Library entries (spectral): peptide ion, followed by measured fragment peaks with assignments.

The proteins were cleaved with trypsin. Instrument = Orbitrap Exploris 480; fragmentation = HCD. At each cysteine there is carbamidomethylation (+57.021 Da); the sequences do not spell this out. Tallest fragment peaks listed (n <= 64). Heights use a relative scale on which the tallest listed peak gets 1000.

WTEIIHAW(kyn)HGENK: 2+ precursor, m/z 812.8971
> 159.092;912 imm. W
> 170.060;126
> 170.097;100
> 209.104;73 internal HA
> 215.118;97
> 215.139;99
> 216.113;87
> 226.119;121
> 226.911;102
> 231.098;214 internal TE
> 242.129;127
> 244.129;114 y2-NH3
> 251.150;79 internal IH
> 253.097;232
> 260.139;181 a2
> 261.156;407 y2
> 270.124;391 b2-H2O
> 271.108;171
> 288.134;302 b2
> 344.182;237 internal TEI
> 372.187;81 y3-H2O
> 399.166;715 b3-H2O
> 400.176;106
> 417.177;673 b3
> 447.220;418 y4
> 491.728;190 y8++
> 502.266;197 a4
> 512.254;98 b4-H2O
> 530.261;267 b4
> 536.236;82 internal HAW(kyn)H
> 548.271;69 y9++
> 566.268;84 y5-H2O
> 567.253;72 y5-NH3
> 584.279;454 y5
> 604.812;71 y10++
> 669.334;79 y11++
> 719.858;139 y12++
> 722.300;124
> 739.312;101
> 757.327;221 y6-NH3
> 774.353;289 y6
> 780.404;115 b6
> 804.386;126 p-NH3++
> 827.380;96 y7-H2O
> 828.368;96 y7-NH3
> 836.337;93
> 845.389;557 y7
> 851.441;153 b7
> 854.354;88
> 868.467;67
> 949.426;71
> 964.435;165 y8-H2O
> 965.429;177 y8-NH3
> 982.449;1000 y8
> 1041.514;67 b8
> 1077.519;127 y9-H2O
> 1078.516;149 y9-NH3
> 1095.534;550 y9
> 1178.570;69 b9
> 1191.583;66 y10-NH3
> 1208.618;199 y10
> 1319.650;97 y11-H2O
> 1337.660;260 y11
> 1438.709;129 y12
Est. probability: 90%

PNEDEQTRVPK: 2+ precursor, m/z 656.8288
> 147.113;214 y1
> 167.081;259
> 184.108;276 a2
> 195.076;50 b2-NH3
> 212.103;900 b2
> 216.098;76 internal NE-CO
> 226.082;43 internal NE-H2O
> 226.155;207 y2-H2O
> 226.905;50
> 244.093;142 internal NE
> 244.166;1000 y2
> 313.150;58 a3
> 324.119;83 b3-NH3
> 341.146;276 b3
> 343.234;76 y3
> 359.120;66 internal NED
> 439.146;129 b4-NH3
> 456.172;242 b4
> 477.202;80 b8-NH3++
> 485.715;319 b8++
> 499.335;149 y4
> 515.257;42 internal EQTR
> 521.252;70
> 535.249;119 b9++
> 542.276;45 y9-H2O++
> 551.281;53 y9++
> 585.215;75 b5
> 591.278;40
> 599.789;88 y10-NH3++
> 600.385;276 y5
> 608.302;319 y10++
> 613.787;65
> 639.308;51
> 647.823;89 p-H2O++
> 648.317;233 p-NH3++
> 710.431;48 y6-H2O
> 711.421;64 y6-NH3
> 728.441;351 y6
> 759.326;55
> 839.472;128 y7-H2O
> 844.414;56
> 857.482;592 y7
> 858.392;46
> 873.368;75
> 944.443;67
> 953.396;81 b8-NH3
> 954.512;45
> 955.503;73
> 970.422;355 b8
> 972.517;593 y8
> 1024.469;73
> 1041.495;362 a9
> 1052.464;72 b9-NH3
> 1069.491;307 b9
> 1083.542;149 y9-H2O
> 1087.500;94
> 1101.554;795 y9
> 1181.545;45
> 1184.553;61
> 1197.587;68 y10-H2O
> 1198.572;212 y10-NH3
> 1215.596;917 y10
> 1225.584;40
> 1226.566;222
Est. probability: 99%

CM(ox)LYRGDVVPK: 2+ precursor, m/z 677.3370
> 143.118;33
> 147.113;283 y1
> 155.118;15
> 157.134;12
> 171.113;14
> 181.134;11
> 197.128;12 internal VP
> 209.129;30
> 215.139;16
> 216.080;21
> 218.150;14
> 219.116;18
> 226.155;196 y2-H2O
> 226.911;34
> 227.049;15
> 227.139;25 y2-NH3
> 244.166;1000 y2
> 248.070;12
> 258.108;10
> 260.197;14
> 308.073;27 b2
> 343.234;30 y3
> 421.157;11 b3
> 424.689;29
> 428.287;26
> 442.303;23 y4
> 456.689;128 b7++
> 460.228;12
> 474.225;11
> 492.225;44
> 506.223;38 b8++
> 586.828;11
> 605.305;15
> 645.338;68 p-CH4SO++
> 776.383;10
> 831.344;11
> 848.371;201 b7-CH4SO
> 895.346;13 b7-NH3
> 912.370;194 b7
> 919.438;15
> 929.488;21
> 931.436;10
> 933.527;10
> 946.461;22
> 947.440;216 b8-CH4SO
> 961.455;12
> 994.415;12 b8-NH3
> 1002.512;14
> 1010.457;17
> 1011.439;218 b8
> 1018.514;304
> 1029.475;12
> 1046.507;416 b9-CH4SO
> 1082.513;174 a9
> 1110.508;292 b9
> 1161.575;19
Est. probability: 99%